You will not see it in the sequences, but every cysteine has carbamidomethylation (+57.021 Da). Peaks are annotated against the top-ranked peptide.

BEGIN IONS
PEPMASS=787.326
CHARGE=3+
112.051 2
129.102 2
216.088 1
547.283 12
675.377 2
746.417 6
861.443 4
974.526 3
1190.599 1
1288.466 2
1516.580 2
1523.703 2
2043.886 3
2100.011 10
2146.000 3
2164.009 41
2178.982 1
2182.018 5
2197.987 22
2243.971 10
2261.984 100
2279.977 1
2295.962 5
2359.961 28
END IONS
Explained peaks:
  547.283 y5
  675.377 y6
  746.417 y7
  861.443 y8
  974.526 y9
  1190.599 y11
  1523.703 y14
  2043.886 y18-H3PO4
  1288.466 b11-H3PO4
  1516.580 b13-H3PO4
  2359.961 prec
Sequence: FAS[Phospho]RQS[Phospho]GM[Oxidation]ESELDAKPTSSR
Match probability: 85%
Other candidates: none close
Elemental formula: C89H148N28O41P2S | Backbone bonds with an ion: 7 of 19 | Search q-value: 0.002 | Protein's organism: Exaiptasia diaphana | Precursor neutral mass: 2358.956 Da | Stretches of unproven order: F1-S6, G7-E9, S10-E11, P16-R20

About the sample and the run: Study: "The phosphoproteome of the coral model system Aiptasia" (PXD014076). The sample was prepared from Exaiptasia diaphana. The protease here was trypsin. Where isotope peaks gave a fragment's charge, it was converted to its singly charged m/z.